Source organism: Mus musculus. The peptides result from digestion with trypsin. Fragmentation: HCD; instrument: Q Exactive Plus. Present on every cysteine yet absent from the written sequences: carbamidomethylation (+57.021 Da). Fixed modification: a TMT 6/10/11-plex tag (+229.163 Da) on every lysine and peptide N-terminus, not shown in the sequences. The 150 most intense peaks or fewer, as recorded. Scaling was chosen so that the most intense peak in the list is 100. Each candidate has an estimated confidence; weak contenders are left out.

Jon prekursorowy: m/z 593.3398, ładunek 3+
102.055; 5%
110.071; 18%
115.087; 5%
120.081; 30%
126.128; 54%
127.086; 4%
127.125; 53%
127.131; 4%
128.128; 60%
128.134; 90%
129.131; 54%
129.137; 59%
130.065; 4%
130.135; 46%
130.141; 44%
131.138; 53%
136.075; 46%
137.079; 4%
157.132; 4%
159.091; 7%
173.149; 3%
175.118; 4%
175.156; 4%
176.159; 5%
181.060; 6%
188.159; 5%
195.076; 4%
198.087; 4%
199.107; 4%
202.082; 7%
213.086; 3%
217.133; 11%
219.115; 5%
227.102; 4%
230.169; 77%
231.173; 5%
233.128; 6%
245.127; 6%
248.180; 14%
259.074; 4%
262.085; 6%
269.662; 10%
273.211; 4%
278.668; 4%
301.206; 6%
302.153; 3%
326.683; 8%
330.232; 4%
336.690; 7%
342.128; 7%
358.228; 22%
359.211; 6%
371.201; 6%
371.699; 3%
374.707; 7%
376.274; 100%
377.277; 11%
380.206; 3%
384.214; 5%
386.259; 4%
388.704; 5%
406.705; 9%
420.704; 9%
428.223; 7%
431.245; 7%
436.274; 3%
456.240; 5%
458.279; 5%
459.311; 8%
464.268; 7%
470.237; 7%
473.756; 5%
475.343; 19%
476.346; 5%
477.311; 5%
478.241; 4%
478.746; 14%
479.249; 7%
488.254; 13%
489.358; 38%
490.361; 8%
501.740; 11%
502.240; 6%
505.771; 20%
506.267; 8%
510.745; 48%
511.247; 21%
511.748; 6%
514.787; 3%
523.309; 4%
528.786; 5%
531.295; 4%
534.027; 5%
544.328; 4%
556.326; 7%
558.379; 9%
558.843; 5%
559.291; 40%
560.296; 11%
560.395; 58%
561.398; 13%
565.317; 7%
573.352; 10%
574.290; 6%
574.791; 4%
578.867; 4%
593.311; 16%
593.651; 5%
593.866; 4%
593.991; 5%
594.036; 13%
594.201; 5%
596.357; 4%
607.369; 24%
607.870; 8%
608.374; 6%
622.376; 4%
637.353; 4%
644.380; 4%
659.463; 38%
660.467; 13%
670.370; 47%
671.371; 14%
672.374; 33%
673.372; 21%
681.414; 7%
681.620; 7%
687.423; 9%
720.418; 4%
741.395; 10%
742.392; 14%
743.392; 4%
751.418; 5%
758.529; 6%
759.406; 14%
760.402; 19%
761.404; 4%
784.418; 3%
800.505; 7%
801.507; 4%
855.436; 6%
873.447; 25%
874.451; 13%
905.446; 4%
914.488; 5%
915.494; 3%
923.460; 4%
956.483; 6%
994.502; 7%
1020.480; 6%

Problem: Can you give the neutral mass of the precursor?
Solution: Take the m/z, subtract 1.00728, multiply what remains by 3, and you get 1776.998 Da.

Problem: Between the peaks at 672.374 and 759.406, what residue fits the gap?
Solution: The gap equals 87.032 and corresponds to serine (S), which has a residue mass of 87.032.

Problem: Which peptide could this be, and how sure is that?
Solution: EEAISNM[Oxidation]VVALK
P(correct): 99%
Alternative assignments: none

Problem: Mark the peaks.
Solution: 376.27 y1, 489.36 y2, 560.40 y3, 659.46 y4, 330.23 y4^2, 758.53 y5, 359.21 b1, 488.25 b2, 559.29 b3, 672.37 b4, 759.41 b5, 873.45 b6, 1020.48 b7, 741.40 b5-H2O, 855.44 b6-H2O, 956.48 b7-CH4SO, 531.30 a3, 644.38 a4, 102.06 imm(E), 230.17 tag ion, 126.13 reporter ion, 127.13 reporter ion, 127.13 reporter ion, 128.13 reporter ion, 128.13 reporter ion, 129.13 reporter ion, 129.14 reporter ion, 130.14 reporter ion, 130.14 reporter ion, 131.14 reporter ion, 231.17 tag ion+i, 377.28 y1+i, 490.36 y2+i, 560.30 b3+i, 561.40 y3+i, 660.47 y4+i, 673.37 b4+i, 874.45 b6+i

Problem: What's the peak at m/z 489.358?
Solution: Peak at m/z 489.358, assigned y2: the last 2 residues (LK), charge 1+.

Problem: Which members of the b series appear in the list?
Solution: b1, b2, b3, b4, b5, b6 and b7.

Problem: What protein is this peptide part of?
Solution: Acetyl-CoA carboxylase 1 (Acaca, Q5SWU9), residues 567 to 578; the same sequence is also encoded elsewhere (other genes: 1).

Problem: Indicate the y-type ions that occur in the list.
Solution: y1, y2, y3, y4 and y5.